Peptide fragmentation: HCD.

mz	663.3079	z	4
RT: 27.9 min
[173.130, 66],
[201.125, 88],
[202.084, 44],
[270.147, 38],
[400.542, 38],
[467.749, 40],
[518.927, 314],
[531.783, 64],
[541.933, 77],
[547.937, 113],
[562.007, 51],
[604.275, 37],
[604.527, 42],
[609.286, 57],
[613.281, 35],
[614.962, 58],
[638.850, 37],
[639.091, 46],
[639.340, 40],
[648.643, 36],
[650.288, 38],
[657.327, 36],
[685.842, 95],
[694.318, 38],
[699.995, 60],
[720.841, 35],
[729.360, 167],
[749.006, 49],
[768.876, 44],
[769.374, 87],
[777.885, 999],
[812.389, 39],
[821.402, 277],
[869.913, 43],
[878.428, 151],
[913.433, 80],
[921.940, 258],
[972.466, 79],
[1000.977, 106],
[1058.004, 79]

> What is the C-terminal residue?
Arginine, i.e. R.

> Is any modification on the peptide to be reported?
Yes, it has oxidation on M5.

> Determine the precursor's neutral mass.
2649.202 Da [(m/z − 1.00728) × 4].

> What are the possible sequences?
ISSTM[Oxidation]NGTSNSPSGNHQSSFANRPR, probability 99%

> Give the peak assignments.
y8++ 467.749, y9++ 531.783, y10+++ 400.542, y11++ 657.327, y12++ 685.842, y13++ 729.360, y14++ 777.885, y14+++ 518.927, y15++ 821.402, y15+++ 547.937, y16++ 878.428, y17++ 921.940, y17+++ 614.962, y18++ 972.466, y18+++ 648.643, y19++ 1000.977, y20++ 1058.004, y23++++ 613.281, b2 201.125, b6 650.288, y13-NH3++ 720.841, y14-H2O++ 768.876, y14-NH3++ 769.374, y15-H2O++ 812.389, y16-NH3++ 869.913, y17-NH3++ 913.433, b3-H2O 270.147, a2 173.130, internal SN 202.084